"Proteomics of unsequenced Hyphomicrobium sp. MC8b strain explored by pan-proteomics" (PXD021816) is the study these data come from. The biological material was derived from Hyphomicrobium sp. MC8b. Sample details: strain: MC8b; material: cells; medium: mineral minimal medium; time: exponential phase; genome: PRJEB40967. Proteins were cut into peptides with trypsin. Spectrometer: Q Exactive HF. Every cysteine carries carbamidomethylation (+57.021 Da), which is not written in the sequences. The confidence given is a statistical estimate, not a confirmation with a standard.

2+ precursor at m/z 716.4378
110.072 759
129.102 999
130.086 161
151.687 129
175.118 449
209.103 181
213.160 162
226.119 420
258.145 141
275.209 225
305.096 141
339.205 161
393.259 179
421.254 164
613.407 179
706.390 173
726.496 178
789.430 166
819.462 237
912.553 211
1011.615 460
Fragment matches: 129.102 is y1-H2O, 110.072 is imm(H), 1011.615 is y9, 226.119 is int PQ, 819.462 is b8, 275.209 is y2, 912.553 is y8, 209.103 is int AH, 393.259 is a4, 613.407 is y5, 726.496 is y6, 706.390 is b7, 421.254 is b4, 213.160 is b2, 130.086 is y1-NH3, 339.205 is int IPQ
Interpretation: VLAHVADIPQLKK
Confidence in the match: 0.99
Modified residues: none | Mass error: +0.1 ppm | Explained intensity: 83% | Cleavages seen: 6 of 12 | Neutral mass: 1430.861 Da